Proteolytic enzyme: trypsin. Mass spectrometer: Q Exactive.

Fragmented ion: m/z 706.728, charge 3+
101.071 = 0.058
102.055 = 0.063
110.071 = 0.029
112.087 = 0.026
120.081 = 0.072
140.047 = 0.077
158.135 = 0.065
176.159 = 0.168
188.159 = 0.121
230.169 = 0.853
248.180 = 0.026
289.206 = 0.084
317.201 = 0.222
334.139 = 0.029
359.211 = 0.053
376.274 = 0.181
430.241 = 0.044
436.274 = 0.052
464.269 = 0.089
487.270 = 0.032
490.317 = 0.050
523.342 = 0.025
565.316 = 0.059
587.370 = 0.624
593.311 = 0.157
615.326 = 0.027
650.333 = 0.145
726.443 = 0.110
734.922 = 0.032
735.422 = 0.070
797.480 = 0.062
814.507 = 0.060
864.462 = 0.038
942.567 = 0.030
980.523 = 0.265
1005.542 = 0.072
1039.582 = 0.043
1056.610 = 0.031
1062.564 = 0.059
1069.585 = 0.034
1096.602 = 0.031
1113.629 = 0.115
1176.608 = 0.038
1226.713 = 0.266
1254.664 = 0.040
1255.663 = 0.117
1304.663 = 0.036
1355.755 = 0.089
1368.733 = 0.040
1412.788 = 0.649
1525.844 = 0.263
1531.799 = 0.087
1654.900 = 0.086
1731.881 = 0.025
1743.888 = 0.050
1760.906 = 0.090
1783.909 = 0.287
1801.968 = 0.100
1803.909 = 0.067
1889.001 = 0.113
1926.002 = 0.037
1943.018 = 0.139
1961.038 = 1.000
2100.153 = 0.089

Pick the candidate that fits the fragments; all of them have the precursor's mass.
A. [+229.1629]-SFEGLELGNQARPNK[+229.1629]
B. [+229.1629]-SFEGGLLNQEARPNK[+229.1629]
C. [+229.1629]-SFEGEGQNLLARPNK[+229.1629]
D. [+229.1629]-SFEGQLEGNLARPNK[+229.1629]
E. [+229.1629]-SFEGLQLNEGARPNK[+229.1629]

(A)
Ion types: b and y; matched: 21 for A, 14 for B, 14 for C, 14 for D and 16 for E.

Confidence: 0.99
Peak annotations: y1 +K[+229.1629] at 376.274; y2 +N at 490.317; y3 +P at 587.370; y5 +AR at 814.507; y6 +Q at 942.567; y7 +N at 1056.610; y8 +G at 1113.629; y9 +L at 1226.713; y10 +E at 1355.755; y11²⁺ +L at 734.922; y13 +EG at 1654.900; y14 +F at 1801.968; b1 +[+229.1629]-S at 317.201; b2 +F at 464.269; b3 +E at 593.311; b4 +G at 650.333; b7 +LEL at 1005.542; b8 +G at 1062.564; b9 +N at 1176.608; b10 +Q at 1304.663; b12 +AR at 1531.799; y4-NH3 at 726.443; y5-NH3 at 797.480; y7-NH3 at 1039.582; y8-NH3 at 1096.602; a1 at 289.206; a2 at 436.274; a3 at 565.316; int(FEG) at 334.139; imm(Q) at 101.071; imm(E) at 102.055; imm(R-NH3) at 112.087; imm(F) at 120.081; cleaved tag at 230.169